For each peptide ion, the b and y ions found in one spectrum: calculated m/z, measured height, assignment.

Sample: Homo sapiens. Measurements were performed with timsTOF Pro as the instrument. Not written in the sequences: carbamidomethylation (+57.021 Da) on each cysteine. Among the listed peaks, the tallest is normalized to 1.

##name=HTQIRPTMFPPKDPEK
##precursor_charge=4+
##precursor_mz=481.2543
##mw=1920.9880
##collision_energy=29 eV
# peak_mz	rel. int.	assignment
239.114	0.636	b2
276.155	0.073	y2
357.195	0.238	y6^2+
367.172	0.298	b3
373.208	0.324	y3
405.721	0.245	y7^2+
417.733	0.483	b7^2+
480.257	0.073	b4
483.253	1.000	b8^2+
488.235	0.424	y4
556.787	0.848	b9^2+
605.313	0.179	b10^2+
616.330	0.417	y5
636.358	0.152	b5
653.840	0.331	b11^2+
713.383	0.344	y6
810.436	0.179	y7
834.458	0.384	b7
965.499	0.132	b8
1112.567	0.159	b9
//

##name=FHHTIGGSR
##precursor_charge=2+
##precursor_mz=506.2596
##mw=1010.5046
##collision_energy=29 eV
# peak_mz	rel. int.	assignment
285.135	0.352	b2
319.172	0.129	y3
376.194	0.536	y4
422.194	0.425	b3
489.278	0.385	y5
590.326	1.000	y6
693.347	0.257	b6
727.385	0.592	y7
750.368	0.246	b7
837.400	0.145	b8
864.443	0.061	y8
//

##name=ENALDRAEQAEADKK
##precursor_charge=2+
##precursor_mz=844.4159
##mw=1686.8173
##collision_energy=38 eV
# peak_mz	rel. int.	assignment
275.208	0.822	y2
315.130	0.438	b3
461.272	0.767	y4
661.352	0.370	y6
770.379	0.507	b7
789.410	0.479	y7
1098.517	0.343	b10
1145.591	0.452	y10
1227.560	0.521	b11
1260.618	1.000	y11
1541.719	0.151	b14
//

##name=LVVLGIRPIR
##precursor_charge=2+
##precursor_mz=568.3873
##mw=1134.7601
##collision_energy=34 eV
# peak_mz	rel. int.	assignment
213.160	0.782	b2
312.228	1.000	b3
385.256	0.590	y3
425.312	0.141	b4
482.334	0.237	b5
541.357	0.282	y4
595.418	0.397	b6
654.441	0.237	y5
711.462	0.590	y6
751.519	0.295	b7
824.547	0.340	y7
848.572	0.147	b8
923.615	0.269	y8
961.656	0.570	b9
1022.683	0.256	y9
//

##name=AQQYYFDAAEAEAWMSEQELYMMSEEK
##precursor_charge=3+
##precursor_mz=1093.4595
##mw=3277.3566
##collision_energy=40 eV
# peak_mz	rel. int.	assignment
276.155	0.227	y2
328.162	0.236	b3
405.198	0.227	y3
491.225	0.100	b4
492.230	0.864	y4
623.271	0.400	y5
644.283	0.300	y10^2+
654.288	0.536	b5
752.321	0.427	y12^2+
754.311	1.000	y6
801.357	0.209	b6
817.841	0.627	y13^2+
910.881	0.482	y14^2+
916.384	0.391	b7
917.374	0.527	y7
946.399	0.373	y15^2+
987.421	0.563	b8
1010.920	0.336	y16^2+
1030.458	0.364	y8
1046.439	0.573	y17^2+
1058.458	0.218	b9
1110.960	0.318	y18^2+
1146.479	0.282	y19^2+
1159.501	0.209	y9
1181.997	0.245	y20^2+
1187.500	0.100	b10
1258.537	0.182	b11
1287.560	0.118	y10
1476.108	0.318	y24^2+
1503.634	0.091	y12
1634.675	0.191	y13
//

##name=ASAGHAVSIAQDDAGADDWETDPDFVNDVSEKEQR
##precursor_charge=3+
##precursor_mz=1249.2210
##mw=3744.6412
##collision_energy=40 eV
# peak_mz	rel. int.	assignment
424.194	0.220	b5
495.231	0.580	b6
560.315	1.000	y4
681.331	0.480	b8
776.390	0.960	y6
781.876	0.820	y13^2+
826.861	0.220	b18^2+
//

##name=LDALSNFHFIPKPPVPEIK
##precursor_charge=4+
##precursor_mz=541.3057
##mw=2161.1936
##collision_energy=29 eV
# peak_mz	rel. int.	assignment
229.118	0.097	b2
260.197	0.198	y2
300.155	0.101	b3
390.237	0.661	y7^2+
486.292	1.000	y4
502.811	0.313	y9^2+
559.353	0.176	y10^2+
585.361	0.211	y5
614.314	0.044	b6
682.413	0.282	y6
774.951	0.048	y13^2+
779.466	0.590	y7
789.427	0.264	b14^2+
875.488	0.300	y15^2+
907.561	0.053	y8
967.549	0.093	y17^2+
1004.614	0.141	y9
1045.510	0.057	b9
1117.698	0.106	y10
//

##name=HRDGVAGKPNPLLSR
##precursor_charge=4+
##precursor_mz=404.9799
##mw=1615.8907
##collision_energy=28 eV
# peak_mz	rel. int.	assignment
262.151	0.366	y2
283.146	0.440	b5^2+
318.664	0.800	b6^2+
347.175	1.000	b7^2+
375.235	0.623	y3
409.194	0.223	b3
411.222	0.428	b8^2+
459.749	0.274	b9^2+
466.216	0.286	b4
488.319	0.560	y4
565.284	0.211	b5
565.297	0.149	b11^2+
585.372	0.371	y5
636.321	0.171	b6
693.343	0.194	b7
699.415	0.332	y6
796.468	0.269	y7
821.438	0.246	b8
924.562	0.177	y8
//

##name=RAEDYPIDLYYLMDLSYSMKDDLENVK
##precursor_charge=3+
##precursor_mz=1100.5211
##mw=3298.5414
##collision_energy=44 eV
# peak_mz	rel. int.	assignment
357.188	0.223	b3
360.224	0.495	y3
366.669	0.485	b6^2+
472.215	1.000	b4
480.725	0.223	b8^2+
537.267	0.204	b9^2+
589.790	0.262	y10^2+
602.351	0.466	y5
618.798	0.553	b10^2+
635.278	0.291	b5
671.321	0.369	y11^2+
700.330	0.466	b11^2+
714.837	0.660	y12^2+
756.872	0.223	b12^2+
771.379	0.223	y13^2+
828.893	0.107	y14^2+
832.405	0.369	y7
894.413	0.233	y15^2+
950.955	0.466	y16^2+
960.442	0.097	b8
960.500	0.291	y8
1032.487	0.534	y17^2+
1073.526	0.233	b9
1091.540	0.243	y9
1114.019	0.408	y18^2+
1236.589	0.379	b10
1341.635	0.243	y11
1349.606	0.311	b22^2+
1414.674	0.369	y23^2+
1428.667	0.252	y12
1472.188	0.117	y24^2+
//

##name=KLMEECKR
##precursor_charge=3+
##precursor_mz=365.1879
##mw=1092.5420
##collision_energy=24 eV
# peak_mz	rel. int.	assignment
303.214	0.302	y2
373.227	0.489	b3
426.689	0.496	y6^2+
463.245	0.403	y3
502.269	0.201	b4
592.287	0.662	y4
631.312	0.187	b5
721.330	1.000	y5
852.370	0.374	y6
//

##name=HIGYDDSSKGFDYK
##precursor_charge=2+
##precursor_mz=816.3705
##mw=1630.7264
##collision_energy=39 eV
# peak_mz	rel. int.	assignment
251.150	0.841	b2
310.176	1.000	y2
425.203	0.768	y3
471.235	0.463	b4
572.271	0.500	y4
586.262	0.402	b5
629.293	0.512	y5
701.289	0.378	b6
757.388	0.317	y6
788.321	0.512	b7
844.420	0.122	y7
875.353	0.293	b8
931.452	0.122	y8
1003.448	0.744	b9
1046.479	0.329	y9
1060.469	0.671	b10
1161.506	0.573	y10
1322.565	0.122	b12
1324.569	0.659	y11
1381.591	0.622	y12
1494.675	0.305	y13
//

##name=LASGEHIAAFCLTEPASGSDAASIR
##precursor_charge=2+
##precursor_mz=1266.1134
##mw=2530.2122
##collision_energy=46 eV
# peak_mz	rel. int.	assignment
288.203	0.433	y2
446.272	0.383	y4
517.309	0.717	y5
595.283	0.883	b6
708.367	0.767	b7
779.405	0.167	b8
850.442	0.200	b9
934.459	0.483	y10
1031.512	1.000	y11
1261.602	0.167	y13
1270.625	0.717	b12
//

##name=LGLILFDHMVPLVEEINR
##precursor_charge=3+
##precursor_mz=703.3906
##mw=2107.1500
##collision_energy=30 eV
# peak_mz	rel. int.	assignment
284.197	0.068	b3
289.162	0.143	y2
397.281	0.088	b4
402.246	0.272	y3
455.263	0.497	b8^2+
485.272	0.830	y8^2+
510.365	0.068	b5
531.289	0.299	y4
570.318	0.238	b10^2+
618.844	0.585	b11^2+
660.331	1.000	y5
668.856	0.082	y11^2+
675.386	0.150	b12^2+
726.369	0.143	y12^2+
759.400	0.749	y6
799.903	0.082	y13^2+
856.445	0.340	y14^2+
872.484	0.170	y7
909.519	0.156	b8
910.505	0.313	b16^2+
912.987	0.150	y15^2+
969.529	0.469	y16^2+
969.536	0.599	y8
998.040	0.347	y17^2+
1040.560	0.428	b9
1068.605	0.326	y9
1139.628	0.177	b10
1199.645	0.156	y10
1349.765	0.068	b12
//

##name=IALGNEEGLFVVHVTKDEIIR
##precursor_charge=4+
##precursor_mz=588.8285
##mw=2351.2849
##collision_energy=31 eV
# peak_mz	rel. int.	assignment
288.203	0.321	y2
401.287	0.397	y3
437.753	0.710	y7^2+
487.287	0.427	y8^2+
530.330	0.153	y4
555.817	0.748	y9^2+
598.320	0.244	b6
605.351	1.000	y10^2+
645.357	0.328	y5
654.885	0.649	y11^2+
728.420	0.672	y12^2+
773.452	0.336	y6
784.384	0.076	b8
784.962	0.519	y13^2+
790.428	0.084	b15^2+
813.472	0.542	y14^2+
854.475	0.397	b16^2+
874.499	0.282	y7
877.994	0.160	y15^2+
942.515	0.359	y16^2+
973.568	0.313	y8
1028.047	0.176	y18^2+
1044.536	0.244	b10
1110.627	0.252	y9
1209.695	0.168	y10
//